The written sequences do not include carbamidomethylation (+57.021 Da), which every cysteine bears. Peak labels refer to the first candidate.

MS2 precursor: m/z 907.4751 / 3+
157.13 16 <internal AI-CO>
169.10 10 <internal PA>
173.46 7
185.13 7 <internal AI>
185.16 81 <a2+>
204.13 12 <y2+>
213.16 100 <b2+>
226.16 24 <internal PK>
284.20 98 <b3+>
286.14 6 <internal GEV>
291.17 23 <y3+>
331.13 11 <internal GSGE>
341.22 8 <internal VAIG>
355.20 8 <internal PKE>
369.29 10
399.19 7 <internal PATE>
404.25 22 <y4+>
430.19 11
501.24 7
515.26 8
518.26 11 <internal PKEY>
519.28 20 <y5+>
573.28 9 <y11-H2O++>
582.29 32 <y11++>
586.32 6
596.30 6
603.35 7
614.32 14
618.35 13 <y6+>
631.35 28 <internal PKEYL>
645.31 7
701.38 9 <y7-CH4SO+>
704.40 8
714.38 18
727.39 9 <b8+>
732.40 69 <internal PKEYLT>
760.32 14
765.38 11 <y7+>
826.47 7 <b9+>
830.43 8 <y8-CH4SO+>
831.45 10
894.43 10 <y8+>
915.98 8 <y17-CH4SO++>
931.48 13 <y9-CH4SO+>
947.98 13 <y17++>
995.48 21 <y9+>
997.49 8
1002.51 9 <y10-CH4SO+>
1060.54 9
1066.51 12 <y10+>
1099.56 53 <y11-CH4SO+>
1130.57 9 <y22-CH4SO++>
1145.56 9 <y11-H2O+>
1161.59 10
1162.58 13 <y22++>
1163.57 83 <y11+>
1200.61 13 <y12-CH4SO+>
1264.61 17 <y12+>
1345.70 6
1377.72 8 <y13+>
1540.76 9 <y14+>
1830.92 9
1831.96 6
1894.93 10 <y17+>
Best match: IVAIGSGEVPKEYLTPATEM[Oxidation]VDLSGK
Assignment confidence: confident, 99%
PTMs: oxidation on M20 | Elemental formula: C120H198N28O41S | Calculated monoisotopic mass: 2719.3990 Da | Error: +1.6 ppm | Bond coverage: 18 of 25 | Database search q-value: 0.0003 | From protein: Imidazolonepropionase (hutI, D5RBK1) | Observed mass: 2719.403 Da | Residues the ladder does not order: I1-V2, G5-E8, P10-E12, G25-K26

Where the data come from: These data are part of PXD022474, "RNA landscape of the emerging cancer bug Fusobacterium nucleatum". Species: Fusobacterium nucleatum subsp. nucleatum ATCC 23726. Experimental condition: strain: ATCC 23726. The protease here was trypsin. Spectra from Orbitrap Fusion, fragmentation method HCD.